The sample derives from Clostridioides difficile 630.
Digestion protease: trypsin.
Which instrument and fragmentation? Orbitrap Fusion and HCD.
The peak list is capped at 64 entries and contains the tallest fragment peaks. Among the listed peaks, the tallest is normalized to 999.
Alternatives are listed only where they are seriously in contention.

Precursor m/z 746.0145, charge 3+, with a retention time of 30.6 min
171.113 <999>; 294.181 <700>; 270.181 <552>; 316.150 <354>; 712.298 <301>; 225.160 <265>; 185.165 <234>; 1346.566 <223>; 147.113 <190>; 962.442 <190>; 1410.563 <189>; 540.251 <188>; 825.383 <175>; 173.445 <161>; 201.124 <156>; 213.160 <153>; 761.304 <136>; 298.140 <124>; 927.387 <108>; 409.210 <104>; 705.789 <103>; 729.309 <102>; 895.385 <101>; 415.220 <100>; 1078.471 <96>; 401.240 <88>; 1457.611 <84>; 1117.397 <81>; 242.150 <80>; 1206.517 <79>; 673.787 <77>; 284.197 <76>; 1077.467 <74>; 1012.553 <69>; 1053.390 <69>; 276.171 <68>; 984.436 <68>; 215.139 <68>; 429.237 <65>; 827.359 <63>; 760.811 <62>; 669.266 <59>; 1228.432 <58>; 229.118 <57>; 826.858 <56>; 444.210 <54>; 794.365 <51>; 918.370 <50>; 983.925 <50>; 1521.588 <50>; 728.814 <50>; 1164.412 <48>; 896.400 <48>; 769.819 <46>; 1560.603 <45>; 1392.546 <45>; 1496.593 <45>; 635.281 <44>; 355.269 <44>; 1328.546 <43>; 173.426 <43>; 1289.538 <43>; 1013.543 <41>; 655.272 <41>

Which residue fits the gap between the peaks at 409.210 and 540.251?
The peaks are 131.041 apart, matching methionine (M) with residue mass 131.040.

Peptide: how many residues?
A total of 20 residues.

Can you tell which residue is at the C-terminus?
Residue: lysine (K).

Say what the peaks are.
147.113 = y(1) +K, 294.181 = y(2) +F, 409.210 = y(3) +D, 540.251 = y(4) +M, 655.272 = y(5) +D, 712.298 = y(6) +G, 825.383 = y(7) +L, 962.442 = y(8) +H, 1077.467 = y(9) +D, 1206.517 = y(10) +E, 1410.563 = y(12) +GM[+15.9949], 705.789 = y(12)²⁺, 769.819 = y(13)²⁺ +Q, 927.387 = y(16)²⁺ +SDI, 983.925 = y(17)²⁺ +L, 171.113 = b(2) +VA, 270.181 = b(3) +V, 276.171 = y(2)-H2O, 1346.566 = y(12)-CH4SO, 1392.546 = y(12)-H2O, 673.787 = y(12)-CH4SO²⁺, 1521.588 = y(13)-NH3, 760.811 = y(13)-H2O²⁺, 761.304 = y(13)-NH3²⁺, 895.385 = y(16)-CH4SO²⁺, 185.165 = int. VL-CO, 201.124 = int. LS, 213.160 = int. VL, 229.118 = int. DI, 242.150 = int. IQ, 284.197 = int. AVL, 298.140 = int. LSD-H2O, 316.150 = int. LSD, 415.220 = int. VLSD, 429.237 = int. LSDI, 444.210 = int. SDIQ, 1078.471 = y(9) 13C

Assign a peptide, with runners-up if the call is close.
VAVLSDIQGM[+15.9949]EDHLGDMDFK
ID confidence: almost certain, 99%
Not ruled out: nothing close

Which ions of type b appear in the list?
b2 and b3.

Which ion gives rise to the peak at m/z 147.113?
For m/z 147.113, the assignment is y(1): the last residue (K), charge 1+.

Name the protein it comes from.
Polyribonucleotide nucleotidyltransferase (pnp, Q18BI4), residues 477 to 496.